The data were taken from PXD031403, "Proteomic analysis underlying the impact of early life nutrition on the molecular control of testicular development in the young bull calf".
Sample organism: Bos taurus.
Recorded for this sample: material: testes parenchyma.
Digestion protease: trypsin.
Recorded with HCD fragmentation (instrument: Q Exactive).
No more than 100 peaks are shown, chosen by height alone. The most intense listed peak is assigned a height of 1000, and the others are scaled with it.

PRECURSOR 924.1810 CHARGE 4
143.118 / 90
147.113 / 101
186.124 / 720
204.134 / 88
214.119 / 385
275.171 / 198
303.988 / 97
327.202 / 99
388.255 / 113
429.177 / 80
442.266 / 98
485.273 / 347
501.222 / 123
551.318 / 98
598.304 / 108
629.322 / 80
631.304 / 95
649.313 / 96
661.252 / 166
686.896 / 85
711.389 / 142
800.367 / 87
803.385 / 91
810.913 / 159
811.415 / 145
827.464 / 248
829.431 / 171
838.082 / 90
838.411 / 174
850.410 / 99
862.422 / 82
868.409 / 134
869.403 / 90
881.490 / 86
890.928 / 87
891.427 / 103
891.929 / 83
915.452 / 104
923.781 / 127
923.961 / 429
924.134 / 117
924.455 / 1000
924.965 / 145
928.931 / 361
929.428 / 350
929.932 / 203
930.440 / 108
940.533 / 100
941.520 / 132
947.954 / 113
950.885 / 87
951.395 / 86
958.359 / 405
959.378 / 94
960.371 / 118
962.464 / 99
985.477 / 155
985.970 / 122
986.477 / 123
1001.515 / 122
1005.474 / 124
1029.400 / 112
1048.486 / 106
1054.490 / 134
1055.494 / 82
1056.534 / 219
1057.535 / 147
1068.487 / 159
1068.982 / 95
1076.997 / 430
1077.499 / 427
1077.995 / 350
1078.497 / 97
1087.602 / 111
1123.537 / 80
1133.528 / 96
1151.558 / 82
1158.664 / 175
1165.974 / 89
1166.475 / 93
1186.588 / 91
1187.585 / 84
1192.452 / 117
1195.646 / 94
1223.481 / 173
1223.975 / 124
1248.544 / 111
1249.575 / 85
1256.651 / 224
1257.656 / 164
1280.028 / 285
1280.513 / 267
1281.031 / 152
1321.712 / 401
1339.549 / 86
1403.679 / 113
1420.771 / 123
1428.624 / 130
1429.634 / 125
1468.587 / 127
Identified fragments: 598.30: y5+; 711.39: y6+; 881.49: y8+; 810.91: y14++; 890.93: y15++; 947.95: y16++; 1048.49: y18++; 1077.00: y19++; 1133.53: y20++; 649.31: b5+; 1428.62: b12+; 1068.49: y19-NH3++; 631.30: b5-H2O+; 962.46: b8-H2O+; 811.42: y14++ iso1; 891.43: y15++ iso1; 891.93: y15++ iso2; 1068.98: y19-NH3++ iso1; 1077.50: y19++ iso1; 1078.00: y19++ iso2; 1078.50: y19++ iso3; 1429.63: b12+ iso1
Candidate: EVKYEPFSFADDIGSNNC(cam)GYYDLQAVLTHQGR (probable)
Modified residues: carbamidomethylation on C18 | Molecular formula: C163H237N43O54S | Monoisotopic mass: 3692.6842 Da | Intensity explained: 20% | Backbone bonds with an ion: 10 of 31 | Organism: Bos taurus | Stretches of unproven order: E1-E5, P6-D12, S15-N16, G19-Q24, A25-V26, T28-R32
Looks chimeric with: ENNAVYAFLGLTAPPGSK (2+), giving 147.11: y1+; 429.18: b4+; 485.27: y5+; 827.46: y9+; 1321.71: y13+